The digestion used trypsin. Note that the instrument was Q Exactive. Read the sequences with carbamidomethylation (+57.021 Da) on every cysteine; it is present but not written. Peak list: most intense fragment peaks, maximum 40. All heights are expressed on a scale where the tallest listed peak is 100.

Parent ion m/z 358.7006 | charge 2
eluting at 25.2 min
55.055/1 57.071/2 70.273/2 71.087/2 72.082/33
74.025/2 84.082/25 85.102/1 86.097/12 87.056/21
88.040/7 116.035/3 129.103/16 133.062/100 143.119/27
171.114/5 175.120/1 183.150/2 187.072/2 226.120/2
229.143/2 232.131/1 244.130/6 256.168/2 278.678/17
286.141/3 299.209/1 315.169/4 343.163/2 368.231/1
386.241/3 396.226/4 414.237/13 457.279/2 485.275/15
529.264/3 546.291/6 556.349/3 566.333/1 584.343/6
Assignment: GLKDAVN (prob. 99%)
Modified residues: none; Monoisotopic mass: 715.3865 Da; Matched intensity: 84%; Bonds covered: 5 of 6; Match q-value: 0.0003; Order not fixed by the main ion series: G1-L2
Fragment matches:
imm(V)	72.082
imm(K-NH3)	84.082
imm(L/I)	86.097
imm(N)	87.056
imm(D)	88.040
y1-NH3	116.035
y1	133.062
a2	143.119
b2	171.114
DA internal	187.072
y2	232.131
KD internal	244.130
y3-NH3	286.141
b3	299.209
KDA internal	315.169
a4	386.241
b4-H2O	396.226
b4	414.237
a5	457.279
b5	485.275
y5-NH3	529.264
y5	546.291
a6	556.349
b6-H2O	566.333
b6	584.343